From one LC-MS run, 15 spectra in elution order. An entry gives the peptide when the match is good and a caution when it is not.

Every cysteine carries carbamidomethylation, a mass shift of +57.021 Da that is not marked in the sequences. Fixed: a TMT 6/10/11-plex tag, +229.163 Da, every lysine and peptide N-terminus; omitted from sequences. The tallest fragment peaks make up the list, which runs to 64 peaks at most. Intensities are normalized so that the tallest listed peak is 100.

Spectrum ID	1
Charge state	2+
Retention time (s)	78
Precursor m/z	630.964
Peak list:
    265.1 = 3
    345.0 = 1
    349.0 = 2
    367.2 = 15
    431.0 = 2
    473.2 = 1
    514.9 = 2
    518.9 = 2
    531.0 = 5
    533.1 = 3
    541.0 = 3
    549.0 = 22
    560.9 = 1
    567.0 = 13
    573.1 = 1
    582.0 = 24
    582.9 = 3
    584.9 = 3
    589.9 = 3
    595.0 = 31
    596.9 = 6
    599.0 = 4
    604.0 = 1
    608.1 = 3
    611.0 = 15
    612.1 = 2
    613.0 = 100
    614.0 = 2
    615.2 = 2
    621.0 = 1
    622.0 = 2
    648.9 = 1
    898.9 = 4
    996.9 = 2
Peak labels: nothing assigned
Candidates: none found
Neutral mass: 1259.913 Da

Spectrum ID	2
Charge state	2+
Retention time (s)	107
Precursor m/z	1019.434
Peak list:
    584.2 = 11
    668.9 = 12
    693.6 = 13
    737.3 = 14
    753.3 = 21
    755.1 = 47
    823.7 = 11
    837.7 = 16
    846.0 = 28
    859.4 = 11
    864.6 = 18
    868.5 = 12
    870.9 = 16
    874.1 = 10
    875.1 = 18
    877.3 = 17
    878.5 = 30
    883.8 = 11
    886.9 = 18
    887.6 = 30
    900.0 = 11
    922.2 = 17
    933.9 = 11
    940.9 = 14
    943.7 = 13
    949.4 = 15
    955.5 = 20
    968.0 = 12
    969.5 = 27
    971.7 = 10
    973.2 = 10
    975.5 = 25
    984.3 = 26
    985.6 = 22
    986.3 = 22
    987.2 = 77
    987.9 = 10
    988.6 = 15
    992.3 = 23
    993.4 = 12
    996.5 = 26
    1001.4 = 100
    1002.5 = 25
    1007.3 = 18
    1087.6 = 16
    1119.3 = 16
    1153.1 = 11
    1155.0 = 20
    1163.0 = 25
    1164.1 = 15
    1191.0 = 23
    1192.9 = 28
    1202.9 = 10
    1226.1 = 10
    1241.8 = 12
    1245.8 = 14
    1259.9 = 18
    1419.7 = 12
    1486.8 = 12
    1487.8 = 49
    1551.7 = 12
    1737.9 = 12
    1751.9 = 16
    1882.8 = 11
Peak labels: nothing assigned
Candidates: not identified
Neutral mass: 2036.853 Da

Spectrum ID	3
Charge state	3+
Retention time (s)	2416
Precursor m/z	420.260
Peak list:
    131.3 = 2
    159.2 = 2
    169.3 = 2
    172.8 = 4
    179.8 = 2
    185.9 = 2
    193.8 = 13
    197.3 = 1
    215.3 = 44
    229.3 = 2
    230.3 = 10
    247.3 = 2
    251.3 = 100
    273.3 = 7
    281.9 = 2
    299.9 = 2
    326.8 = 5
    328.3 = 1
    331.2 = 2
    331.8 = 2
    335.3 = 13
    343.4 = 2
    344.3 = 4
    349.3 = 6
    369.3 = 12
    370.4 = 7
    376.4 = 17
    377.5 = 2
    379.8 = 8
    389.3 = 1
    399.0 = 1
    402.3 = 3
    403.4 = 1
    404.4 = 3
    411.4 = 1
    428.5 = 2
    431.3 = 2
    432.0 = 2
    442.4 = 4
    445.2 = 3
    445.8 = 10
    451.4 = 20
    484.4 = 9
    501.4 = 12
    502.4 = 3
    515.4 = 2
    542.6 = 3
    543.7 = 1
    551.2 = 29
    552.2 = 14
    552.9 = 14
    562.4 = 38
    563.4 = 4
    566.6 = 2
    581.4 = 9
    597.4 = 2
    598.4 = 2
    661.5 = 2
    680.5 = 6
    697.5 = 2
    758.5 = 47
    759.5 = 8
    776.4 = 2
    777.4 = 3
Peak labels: nothing assigned
Candidates: unidentified
Neutral mass: 1257.758 Da

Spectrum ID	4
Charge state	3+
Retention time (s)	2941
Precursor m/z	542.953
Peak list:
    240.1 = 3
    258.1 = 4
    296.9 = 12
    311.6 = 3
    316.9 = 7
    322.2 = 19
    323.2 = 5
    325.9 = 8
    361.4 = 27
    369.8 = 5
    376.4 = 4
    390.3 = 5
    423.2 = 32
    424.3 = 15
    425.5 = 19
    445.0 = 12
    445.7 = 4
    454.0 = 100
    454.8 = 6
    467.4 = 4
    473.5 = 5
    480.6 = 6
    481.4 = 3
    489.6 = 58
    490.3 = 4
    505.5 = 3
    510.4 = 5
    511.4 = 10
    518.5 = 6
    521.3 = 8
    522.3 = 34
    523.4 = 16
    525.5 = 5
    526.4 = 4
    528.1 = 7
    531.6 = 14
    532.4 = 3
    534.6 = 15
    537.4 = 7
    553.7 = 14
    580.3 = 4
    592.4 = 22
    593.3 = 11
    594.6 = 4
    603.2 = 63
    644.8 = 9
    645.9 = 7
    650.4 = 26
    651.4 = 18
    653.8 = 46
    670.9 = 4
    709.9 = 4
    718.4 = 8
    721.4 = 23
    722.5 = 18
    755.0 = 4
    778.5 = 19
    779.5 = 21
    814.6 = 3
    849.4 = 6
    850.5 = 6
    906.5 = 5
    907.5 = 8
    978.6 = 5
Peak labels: nothing assigned
Candidates: none found
Neutral mass: 1625.837 Da

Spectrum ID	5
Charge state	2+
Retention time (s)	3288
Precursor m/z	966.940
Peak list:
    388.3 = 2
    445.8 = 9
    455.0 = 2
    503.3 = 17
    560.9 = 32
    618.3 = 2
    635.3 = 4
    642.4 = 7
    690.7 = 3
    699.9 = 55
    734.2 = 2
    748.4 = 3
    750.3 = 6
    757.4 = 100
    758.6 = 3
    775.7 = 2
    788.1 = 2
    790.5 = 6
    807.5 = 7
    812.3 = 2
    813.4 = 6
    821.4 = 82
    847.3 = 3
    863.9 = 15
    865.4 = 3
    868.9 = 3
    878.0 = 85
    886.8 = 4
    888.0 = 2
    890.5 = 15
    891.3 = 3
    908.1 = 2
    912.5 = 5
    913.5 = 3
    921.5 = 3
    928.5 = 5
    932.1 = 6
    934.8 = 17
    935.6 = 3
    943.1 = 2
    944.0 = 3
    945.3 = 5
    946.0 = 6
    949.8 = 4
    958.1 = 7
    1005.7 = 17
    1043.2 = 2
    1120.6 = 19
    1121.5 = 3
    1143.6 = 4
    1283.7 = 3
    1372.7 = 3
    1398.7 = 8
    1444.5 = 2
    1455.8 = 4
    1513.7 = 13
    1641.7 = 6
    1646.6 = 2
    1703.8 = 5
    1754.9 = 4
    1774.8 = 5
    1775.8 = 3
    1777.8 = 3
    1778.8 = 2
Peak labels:
* 813.4 = y6+
* 928.5 = y7+
* 1646.6 = y11+
* 775.7 = b3+
* 890.5 = b4+
* 1005.7 = b5+
* 1120.6 = b6+
* 560.9 = b6++
* 1283.7 = b7+
* 1398.7 = b8+
* 699.9 = b8++
* 1513.7 = b9+
* 1641.7 = b10+
* 821.4 = b10++
* 1754.9 = b11+
* 878.0 = b11++
* 757.4 = b3-H2O+ or b9++
* 958.1 = p-H2O++
* 1121.5 = b6+ 13C
Candidates:
* GMKDDDYDDQLC, probability 0.99
Neutral mass: 1931.865 Da

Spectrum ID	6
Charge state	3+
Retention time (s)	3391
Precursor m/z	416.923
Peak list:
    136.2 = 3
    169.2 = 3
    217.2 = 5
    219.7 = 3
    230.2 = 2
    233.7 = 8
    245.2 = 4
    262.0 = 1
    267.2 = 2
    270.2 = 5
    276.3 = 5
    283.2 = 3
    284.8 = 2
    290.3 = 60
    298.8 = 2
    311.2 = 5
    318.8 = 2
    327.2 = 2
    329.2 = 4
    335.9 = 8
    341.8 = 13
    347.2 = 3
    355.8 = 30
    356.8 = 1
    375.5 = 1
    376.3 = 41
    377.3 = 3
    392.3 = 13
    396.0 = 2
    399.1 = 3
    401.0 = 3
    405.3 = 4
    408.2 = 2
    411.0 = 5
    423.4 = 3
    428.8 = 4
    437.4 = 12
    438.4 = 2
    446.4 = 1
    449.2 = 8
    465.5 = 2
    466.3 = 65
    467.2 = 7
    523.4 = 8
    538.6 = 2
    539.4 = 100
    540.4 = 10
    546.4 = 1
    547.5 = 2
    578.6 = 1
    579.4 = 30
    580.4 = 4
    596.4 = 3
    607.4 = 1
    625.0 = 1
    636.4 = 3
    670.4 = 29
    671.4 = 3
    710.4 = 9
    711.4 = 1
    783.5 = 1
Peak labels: nothing assigned
Candidates: not identified
Neutral mass: 1247.747 Da

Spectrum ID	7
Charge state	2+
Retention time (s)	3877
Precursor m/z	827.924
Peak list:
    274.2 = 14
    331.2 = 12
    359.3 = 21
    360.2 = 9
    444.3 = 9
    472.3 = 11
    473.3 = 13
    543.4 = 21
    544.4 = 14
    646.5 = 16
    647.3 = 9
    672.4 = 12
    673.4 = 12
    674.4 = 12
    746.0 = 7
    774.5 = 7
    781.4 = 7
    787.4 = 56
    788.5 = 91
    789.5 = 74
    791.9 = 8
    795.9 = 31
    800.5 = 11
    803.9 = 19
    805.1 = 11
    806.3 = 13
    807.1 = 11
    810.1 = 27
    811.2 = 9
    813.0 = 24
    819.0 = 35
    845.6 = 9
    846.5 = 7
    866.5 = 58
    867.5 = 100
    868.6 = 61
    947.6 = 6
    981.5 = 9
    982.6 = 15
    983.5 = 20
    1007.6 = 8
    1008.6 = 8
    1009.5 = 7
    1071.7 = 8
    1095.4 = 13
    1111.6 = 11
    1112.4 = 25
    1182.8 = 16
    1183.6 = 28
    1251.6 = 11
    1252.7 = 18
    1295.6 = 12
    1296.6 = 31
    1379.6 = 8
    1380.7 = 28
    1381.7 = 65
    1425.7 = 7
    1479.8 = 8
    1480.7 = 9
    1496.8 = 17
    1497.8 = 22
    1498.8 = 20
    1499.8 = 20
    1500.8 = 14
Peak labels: nothing assigned
Candidates: none found
Neutral mass: 1653.833 Da

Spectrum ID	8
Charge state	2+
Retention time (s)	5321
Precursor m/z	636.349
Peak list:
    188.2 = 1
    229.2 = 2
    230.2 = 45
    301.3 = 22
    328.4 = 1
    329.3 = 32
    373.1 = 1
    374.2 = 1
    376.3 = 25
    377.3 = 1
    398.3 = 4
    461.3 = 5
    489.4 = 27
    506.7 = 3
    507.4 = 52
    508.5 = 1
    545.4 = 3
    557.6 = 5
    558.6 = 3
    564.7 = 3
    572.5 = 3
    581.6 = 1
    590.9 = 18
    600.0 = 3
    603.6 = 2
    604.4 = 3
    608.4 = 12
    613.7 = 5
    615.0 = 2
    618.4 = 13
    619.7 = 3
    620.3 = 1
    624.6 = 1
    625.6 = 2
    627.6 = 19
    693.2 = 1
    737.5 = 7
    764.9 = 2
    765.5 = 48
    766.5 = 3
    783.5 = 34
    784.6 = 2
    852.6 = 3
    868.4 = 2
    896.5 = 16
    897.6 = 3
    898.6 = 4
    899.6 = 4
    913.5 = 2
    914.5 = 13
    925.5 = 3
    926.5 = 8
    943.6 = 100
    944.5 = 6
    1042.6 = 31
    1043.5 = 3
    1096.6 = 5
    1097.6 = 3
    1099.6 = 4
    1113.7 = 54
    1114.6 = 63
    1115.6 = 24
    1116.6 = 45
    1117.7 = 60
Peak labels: nothing assigned
Candidates: unknown
Neutral mass: 1270.683 Da

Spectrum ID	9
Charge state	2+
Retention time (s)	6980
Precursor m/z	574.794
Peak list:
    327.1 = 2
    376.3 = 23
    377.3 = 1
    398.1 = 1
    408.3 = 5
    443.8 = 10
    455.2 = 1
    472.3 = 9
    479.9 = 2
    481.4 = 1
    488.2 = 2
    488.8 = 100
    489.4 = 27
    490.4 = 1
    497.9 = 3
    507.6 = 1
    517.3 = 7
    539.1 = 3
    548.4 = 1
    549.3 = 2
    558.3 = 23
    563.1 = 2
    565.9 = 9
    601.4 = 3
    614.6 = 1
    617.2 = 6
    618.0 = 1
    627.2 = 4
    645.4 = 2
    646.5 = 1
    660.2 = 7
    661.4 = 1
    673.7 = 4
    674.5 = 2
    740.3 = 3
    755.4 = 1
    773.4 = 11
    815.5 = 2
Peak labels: nothing assigned
Candidates: unidentified
Neutral mass: 1147.573 Da

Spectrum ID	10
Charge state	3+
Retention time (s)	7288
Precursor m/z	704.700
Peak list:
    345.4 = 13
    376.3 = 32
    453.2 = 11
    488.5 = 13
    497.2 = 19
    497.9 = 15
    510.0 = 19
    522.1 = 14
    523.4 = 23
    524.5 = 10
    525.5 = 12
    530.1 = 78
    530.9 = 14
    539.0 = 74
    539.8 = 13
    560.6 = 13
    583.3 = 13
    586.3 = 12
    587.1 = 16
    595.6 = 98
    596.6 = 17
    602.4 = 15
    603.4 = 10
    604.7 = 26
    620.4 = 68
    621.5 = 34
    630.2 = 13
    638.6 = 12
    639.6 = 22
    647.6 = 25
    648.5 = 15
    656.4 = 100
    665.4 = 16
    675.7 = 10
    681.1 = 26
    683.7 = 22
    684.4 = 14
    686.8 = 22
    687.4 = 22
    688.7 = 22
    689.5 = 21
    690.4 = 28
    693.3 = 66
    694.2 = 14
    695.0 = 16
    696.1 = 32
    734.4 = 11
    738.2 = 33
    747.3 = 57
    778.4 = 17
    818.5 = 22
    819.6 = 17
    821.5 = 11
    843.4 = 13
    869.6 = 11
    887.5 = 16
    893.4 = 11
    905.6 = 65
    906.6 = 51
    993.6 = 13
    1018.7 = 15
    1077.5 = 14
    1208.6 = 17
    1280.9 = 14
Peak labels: nothing assigned
Candidates: unassigned
Neutral mass: 2111.078 Da

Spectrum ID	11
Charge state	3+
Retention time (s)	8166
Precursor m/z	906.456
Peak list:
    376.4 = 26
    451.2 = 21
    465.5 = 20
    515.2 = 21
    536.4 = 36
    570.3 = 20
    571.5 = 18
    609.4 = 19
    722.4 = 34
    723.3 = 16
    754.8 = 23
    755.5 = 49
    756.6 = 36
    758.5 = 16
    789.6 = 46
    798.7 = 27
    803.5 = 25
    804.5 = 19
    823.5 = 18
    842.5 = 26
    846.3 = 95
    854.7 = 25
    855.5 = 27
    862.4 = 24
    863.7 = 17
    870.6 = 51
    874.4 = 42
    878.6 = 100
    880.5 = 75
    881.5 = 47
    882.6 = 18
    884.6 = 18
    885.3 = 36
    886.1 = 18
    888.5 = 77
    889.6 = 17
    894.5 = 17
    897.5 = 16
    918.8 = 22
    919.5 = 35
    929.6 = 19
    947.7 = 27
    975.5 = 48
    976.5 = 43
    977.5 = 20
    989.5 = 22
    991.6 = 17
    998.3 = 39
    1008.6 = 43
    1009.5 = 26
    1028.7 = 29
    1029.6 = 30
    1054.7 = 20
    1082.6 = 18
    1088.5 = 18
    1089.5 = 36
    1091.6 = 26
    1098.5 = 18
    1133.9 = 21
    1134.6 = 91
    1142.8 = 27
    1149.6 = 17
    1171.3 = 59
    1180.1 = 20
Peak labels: nothing assigned
Candidates: not identified
Neutral mass: 2716.346 Da

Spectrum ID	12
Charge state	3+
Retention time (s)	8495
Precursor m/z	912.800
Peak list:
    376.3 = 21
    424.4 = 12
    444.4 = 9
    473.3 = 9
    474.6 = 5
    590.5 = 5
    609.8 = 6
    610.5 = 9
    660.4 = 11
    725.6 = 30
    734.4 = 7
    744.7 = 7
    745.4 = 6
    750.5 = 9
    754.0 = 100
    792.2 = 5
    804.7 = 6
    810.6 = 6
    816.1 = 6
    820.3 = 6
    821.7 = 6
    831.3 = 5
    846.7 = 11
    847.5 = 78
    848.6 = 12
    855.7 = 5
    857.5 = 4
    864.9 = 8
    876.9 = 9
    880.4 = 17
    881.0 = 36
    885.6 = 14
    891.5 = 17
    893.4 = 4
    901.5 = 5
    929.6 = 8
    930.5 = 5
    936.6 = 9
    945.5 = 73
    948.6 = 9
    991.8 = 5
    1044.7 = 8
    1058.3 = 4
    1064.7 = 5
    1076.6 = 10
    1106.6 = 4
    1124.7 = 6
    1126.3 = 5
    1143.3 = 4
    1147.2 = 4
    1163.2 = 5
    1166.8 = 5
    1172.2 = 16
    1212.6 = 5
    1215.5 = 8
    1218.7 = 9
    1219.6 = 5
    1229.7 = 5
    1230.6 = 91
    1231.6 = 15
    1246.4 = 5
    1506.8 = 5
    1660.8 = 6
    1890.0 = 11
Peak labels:
* 376.3 = y1+
* 590.5 = y3+
* 750.5 = y4+
* 847.5 = y5+
* 424.4 = y5++
* 948.6 = y6+
* 1076.6 = y7+
* 1506.8 = y10+
* 754.0 = y10++
* 846.7 = y12++
* 1147.2 = y17++
* 444.4 = b2+
* 929.6 = b6+
* 1044.7 = b7+
* 1230.6 = b9+
* 1660.8 = b12+
* 831.3 = b12++
* 1890.0 = b14+
* 945.5 = b14++
* 1124.7 = b17++
* 936.6 = b14-H2O++
* 1172.2 = b18-H2O++
* 660.4 = a4+
* 848.6 = y5+ 13C
* 1231.6 = b9+ 13C
Candidates:
* TLPM(ox)QIDGEPWM(ox)QTPCTIK, probability 0.99
Neutral mass: 2735.378 Da

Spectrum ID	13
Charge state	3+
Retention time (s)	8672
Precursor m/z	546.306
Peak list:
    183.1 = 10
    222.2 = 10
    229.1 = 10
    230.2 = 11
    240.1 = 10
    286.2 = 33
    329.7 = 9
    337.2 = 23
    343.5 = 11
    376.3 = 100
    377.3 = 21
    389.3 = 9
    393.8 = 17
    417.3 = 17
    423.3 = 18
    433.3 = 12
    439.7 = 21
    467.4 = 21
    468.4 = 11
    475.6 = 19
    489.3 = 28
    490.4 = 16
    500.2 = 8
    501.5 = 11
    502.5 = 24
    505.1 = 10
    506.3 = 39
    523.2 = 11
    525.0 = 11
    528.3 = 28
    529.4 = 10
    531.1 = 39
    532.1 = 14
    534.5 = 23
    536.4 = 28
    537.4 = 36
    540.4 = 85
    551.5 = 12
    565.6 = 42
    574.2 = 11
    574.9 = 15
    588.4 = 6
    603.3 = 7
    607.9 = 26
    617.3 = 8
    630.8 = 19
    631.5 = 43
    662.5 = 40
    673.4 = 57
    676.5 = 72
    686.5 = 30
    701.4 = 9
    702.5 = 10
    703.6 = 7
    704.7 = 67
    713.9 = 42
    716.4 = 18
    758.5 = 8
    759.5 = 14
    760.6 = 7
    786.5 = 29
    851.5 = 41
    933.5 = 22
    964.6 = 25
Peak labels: nothing assigned
Candidates: unassigned
Neutral mass: 1635.896 Da

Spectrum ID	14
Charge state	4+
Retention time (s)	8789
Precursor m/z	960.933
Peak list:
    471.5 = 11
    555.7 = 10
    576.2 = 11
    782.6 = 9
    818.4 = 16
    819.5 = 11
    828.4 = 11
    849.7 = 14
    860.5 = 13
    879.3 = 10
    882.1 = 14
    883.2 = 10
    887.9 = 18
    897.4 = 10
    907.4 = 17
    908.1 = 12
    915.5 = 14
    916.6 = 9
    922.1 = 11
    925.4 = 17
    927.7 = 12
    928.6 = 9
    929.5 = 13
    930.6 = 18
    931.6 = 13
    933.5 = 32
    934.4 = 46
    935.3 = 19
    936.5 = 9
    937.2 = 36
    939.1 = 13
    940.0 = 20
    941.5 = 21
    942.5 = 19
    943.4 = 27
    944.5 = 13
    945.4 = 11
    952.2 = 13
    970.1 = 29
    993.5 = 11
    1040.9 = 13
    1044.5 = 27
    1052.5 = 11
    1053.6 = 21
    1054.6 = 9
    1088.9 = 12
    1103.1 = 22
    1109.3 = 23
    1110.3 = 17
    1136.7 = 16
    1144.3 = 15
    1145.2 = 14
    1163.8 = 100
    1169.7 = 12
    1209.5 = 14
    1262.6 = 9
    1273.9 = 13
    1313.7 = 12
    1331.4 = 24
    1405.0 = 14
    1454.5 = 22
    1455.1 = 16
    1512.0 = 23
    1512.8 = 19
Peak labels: nothing assigned
Candidates: unassigned
Neutral mass: 3839.703 Da

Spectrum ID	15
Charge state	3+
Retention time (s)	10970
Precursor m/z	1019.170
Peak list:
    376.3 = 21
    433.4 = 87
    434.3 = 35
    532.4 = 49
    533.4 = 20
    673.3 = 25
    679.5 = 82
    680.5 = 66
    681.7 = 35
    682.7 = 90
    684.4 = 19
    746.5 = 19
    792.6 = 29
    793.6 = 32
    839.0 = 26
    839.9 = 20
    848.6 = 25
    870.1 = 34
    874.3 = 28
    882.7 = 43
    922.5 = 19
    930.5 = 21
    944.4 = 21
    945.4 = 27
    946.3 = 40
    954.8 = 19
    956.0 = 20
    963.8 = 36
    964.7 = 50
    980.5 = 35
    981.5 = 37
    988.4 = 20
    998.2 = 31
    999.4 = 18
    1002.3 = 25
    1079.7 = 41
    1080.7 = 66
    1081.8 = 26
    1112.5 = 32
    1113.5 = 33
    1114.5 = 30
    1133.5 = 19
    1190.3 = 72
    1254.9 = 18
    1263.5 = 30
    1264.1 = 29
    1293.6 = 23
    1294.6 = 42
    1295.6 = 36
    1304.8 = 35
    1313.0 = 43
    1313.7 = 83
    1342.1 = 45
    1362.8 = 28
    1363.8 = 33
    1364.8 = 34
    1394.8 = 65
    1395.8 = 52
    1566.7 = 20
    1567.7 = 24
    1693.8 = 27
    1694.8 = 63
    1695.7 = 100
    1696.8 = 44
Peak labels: nothing assigned
Candidates: unidentified
Neutral mass: 3054.488 Da

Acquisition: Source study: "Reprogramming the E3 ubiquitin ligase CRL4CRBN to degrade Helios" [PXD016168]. The sample originates from Homo sapiens. Sample conditions: run type: fraction series; strain: Jurkat; material: cells; health: T-cell acute lymphoblastic leukemia cell line; time: 4 hours; tmt channels: vehicle (DMSO) x3, ALV1 1 µM, ALV2 1 µM; fraction: 23. The protein sample was treated with trypsin for digestion. Mass spectrometer: Orbitrap Fusion Lumos. Fragmentation method: CID. Expect fragment mass errors of up to 0.5 m/z.